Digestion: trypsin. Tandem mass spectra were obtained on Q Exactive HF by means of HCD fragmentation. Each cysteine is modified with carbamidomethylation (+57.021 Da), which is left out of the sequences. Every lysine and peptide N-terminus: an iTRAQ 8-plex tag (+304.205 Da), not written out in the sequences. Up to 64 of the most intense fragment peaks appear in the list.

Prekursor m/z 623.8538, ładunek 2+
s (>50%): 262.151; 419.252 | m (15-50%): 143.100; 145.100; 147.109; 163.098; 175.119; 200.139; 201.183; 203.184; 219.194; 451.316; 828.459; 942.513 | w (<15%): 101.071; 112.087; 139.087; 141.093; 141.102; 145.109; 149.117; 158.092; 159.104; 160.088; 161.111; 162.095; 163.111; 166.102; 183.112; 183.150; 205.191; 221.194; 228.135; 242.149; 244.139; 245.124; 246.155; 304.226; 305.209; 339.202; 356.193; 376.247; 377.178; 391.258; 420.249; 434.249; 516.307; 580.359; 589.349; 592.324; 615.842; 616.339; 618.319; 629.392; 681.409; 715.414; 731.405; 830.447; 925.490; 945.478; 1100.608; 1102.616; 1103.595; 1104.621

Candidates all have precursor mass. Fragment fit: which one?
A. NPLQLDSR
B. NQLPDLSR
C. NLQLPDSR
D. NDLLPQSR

Answer: A
Ion types: b and y; matched: 9 for A, 4 for B, 5 for C and 5 for D.

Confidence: 99%
Ion assignments:
m/z 101.071: Q immonium
m/z 112.087: R-NH3 immonium
m/z 158.092: y1-NH3
m/z 175.119: y1
m/z 244.139: y2-H2O
m/z 245.124: y2-NH3
m/z 262.151: y2
m/z 339.202: internal-PLQ
m/z 377.178: y3
m/z 391.258: a1
m/z 419.252: b1
m/z 516.307: b2
m/z 618.319: y5
m/z 629.392: b3
m/z 731.405: y6
m/z 828.459: y7